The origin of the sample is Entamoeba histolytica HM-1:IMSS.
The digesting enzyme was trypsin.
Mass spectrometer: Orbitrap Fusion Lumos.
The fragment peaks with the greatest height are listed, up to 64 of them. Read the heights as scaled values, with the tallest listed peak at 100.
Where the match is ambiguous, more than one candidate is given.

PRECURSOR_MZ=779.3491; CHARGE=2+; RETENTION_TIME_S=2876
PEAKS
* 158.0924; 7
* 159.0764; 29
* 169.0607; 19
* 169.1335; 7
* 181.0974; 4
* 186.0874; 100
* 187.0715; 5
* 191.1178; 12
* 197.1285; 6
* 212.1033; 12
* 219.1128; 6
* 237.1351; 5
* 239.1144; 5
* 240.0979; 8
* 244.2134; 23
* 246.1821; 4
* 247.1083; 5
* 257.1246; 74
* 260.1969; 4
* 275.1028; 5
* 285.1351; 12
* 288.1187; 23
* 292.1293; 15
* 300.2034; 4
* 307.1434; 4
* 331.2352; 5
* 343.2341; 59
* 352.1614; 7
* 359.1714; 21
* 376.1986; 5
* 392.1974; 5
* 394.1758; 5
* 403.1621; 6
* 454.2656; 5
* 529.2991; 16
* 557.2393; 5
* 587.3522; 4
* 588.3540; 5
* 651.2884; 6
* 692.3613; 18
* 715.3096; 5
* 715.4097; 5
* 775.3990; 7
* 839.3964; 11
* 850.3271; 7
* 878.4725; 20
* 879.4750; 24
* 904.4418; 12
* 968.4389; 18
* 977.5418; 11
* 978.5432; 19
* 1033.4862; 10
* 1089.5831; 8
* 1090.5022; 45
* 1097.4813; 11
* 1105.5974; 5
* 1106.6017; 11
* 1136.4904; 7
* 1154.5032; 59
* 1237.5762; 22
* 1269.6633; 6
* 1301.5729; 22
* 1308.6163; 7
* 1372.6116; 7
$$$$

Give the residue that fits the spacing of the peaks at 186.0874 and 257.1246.
Gap 71.0372: alanine (A), residue mass 71.0371.

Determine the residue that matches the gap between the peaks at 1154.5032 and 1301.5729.
Difference 147.0697, in line with phenylalanine (F) (residue mass 147.0684).

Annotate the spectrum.
y2 at 246.1821, y3 at 343.2341, y5 at 529.2991, y6 at 692.3613, y7 at 839.3964, y8 at 968.4389, y9 at 1097.4813, y10 at 1154.5032, y11 at 1301.5729, y11^2 at 651.2884, y12 at 1372.6116, b2 at 186.0874, b3 at 257.1246, y4-H2O at 454.2656, y7-CH4SO at 775.3990, y8-CH4SO at 904.4418, y9-CH4SO at 1033.4862, y10-CH4SO at 1090.5022, y10-H2O at 1136.4904, y11-CH4SO at 1237.5762, y12-CH4SO at 1308.6163, b2-NH3 at 169.0607, b3-H2O at 239.1144, b3-NH3 at 240.0979, a2 at 158.0924, int(PV-CO) at 169.1335, int(GE) at 187.0715, int(AF-CO) at 191.1178, int(PV) at 197.1285, int(AF) at 219.1128

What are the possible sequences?
ANAFGEEM[Oxidation]YGEPVK
Estimated probability: 99%
Another precursor seems to contribute: SAEYQVYQQQALK, 2+, precursor 778.39. Ions: b2 at 159.0764, y2 at 260.1969, b3 at 288.1187, y3 at 331.2352, y5 at 587.3522, y6 at 715.4097, y7 at 878.4725, y8 at 977.5418, y9 at 1105.5974